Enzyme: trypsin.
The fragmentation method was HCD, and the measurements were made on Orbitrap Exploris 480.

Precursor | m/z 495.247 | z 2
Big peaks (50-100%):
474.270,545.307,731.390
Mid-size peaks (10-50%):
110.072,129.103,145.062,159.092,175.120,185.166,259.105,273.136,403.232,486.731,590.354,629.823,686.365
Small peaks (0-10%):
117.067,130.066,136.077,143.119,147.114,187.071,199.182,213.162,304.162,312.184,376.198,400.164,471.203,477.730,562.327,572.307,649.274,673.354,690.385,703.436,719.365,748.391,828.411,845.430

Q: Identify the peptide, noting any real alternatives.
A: SGNWAAVER 99%

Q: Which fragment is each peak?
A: 117.067 (a2), 145.062 (b2), 159.092 (imm(W)), 175.120 (y1), 259.105 (b3), 304.162 (y2), 403.232 (y3), 474.270 (y4), 486.731 (parent-NH3 2+), 545.307 (y5), 731.390 (y6), 828.411 (y7-NH3), 845.430 (y7)